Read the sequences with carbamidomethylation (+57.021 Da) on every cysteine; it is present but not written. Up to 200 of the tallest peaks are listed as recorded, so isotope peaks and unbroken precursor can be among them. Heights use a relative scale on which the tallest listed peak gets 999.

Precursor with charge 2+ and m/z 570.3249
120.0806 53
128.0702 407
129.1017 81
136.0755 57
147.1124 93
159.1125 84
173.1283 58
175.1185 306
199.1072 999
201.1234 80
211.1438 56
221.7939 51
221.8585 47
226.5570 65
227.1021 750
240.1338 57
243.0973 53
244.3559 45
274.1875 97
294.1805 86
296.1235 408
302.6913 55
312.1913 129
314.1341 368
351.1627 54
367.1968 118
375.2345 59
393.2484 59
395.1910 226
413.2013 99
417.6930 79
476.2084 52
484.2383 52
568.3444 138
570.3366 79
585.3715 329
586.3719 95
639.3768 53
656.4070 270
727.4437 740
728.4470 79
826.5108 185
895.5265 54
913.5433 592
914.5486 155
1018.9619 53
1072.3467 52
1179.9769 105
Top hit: [Delta:H(2)C(2)]-AESVAAPITVR
Confidence: fairly high
Not ruled out: none in contention
Mass error: +0.5 ppm; Share of listed intensity explained: 79%; Cleavages seen: 8 of 10; Protein match: Ubiquitin carboxyl-terminal hydrolase 47 (USP47, Q96K76); Protein positions: 725-735; Species: Homo sapiens; Measured neutral mass: 1138.635 Da
Peak assignments: 175.1185 y1, 274.1875 y2, 375.2345 y3, 585.3715 y5, 656.4070 y6, 727.4437 y7, 826.5108 y8, 913.5433 y9, 227.1021 b2, 314.1341 b3, 413.2013 b4, 484.2383 b5, 568.3444 y5-NH3, 639.3768 y6-NH3, 895.5265 y9-H2O, 296.1235 b3-H2O, 395.1910 b4-H2O, 199.1072 a2, 173.1283 TV-CO internal, 201.1234 TV internal, 211.1438 PI internal, 240.1338 AAP internal, 294.1805 PIT-H2O internal, 312.1913 PIT internal, 586.3719 y5 iso1, 728.4470 y7 iso1, 914.5486 y9 iso1

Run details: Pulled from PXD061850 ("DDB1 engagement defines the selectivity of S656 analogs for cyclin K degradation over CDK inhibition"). This sample is of Homo sapiens origin. Conditions of this sample: strain: OCI-AML5; material: cells. Enzyme used for proteolysis: trypsin. Fragment spectra were generated by HCD and measured on Q Exactive HF.